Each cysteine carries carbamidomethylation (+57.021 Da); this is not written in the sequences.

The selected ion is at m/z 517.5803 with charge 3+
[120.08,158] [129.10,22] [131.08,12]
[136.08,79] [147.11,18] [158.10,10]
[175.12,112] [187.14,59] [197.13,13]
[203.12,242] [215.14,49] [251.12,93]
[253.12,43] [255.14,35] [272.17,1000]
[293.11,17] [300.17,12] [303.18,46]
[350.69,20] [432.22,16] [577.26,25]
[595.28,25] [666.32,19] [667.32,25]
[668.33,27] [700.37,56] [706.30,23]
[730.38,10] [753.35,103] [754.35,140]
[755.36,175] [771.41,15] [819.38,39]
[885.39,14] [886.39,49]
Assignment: EIYENMAPGENKR
How sure: 0.90
Alternative assignments: none
Intensity explained: 12%
Bonds covered: 3 of 12
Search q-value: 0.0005
Protein: 26S proteasome non-ATPase regulatory subunit 2 (PSMD2, Q13200)
Location: 108-120
Organism: Homo sapiens
Identified fragments:
136.08 imm. Y
175.12 y(1)
215.14 a(2)
350.69 y(6)^2+
700.37 y(6)
771.41 y(7)
Another precursor seems to contribute: FMSAYEQR (2+), giving y(2) 303.18, y(3) 432.22, y(4) 595.28, y(5) 666.32, y(6) 753.35

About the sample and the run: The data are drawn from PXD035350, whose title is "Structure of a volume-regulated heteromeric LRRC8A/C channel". The study covers Homo sapiens and Mus musculus. Enzyme used for proteolysis: trypsin. Source instrument: Orbitrap Exploris 480.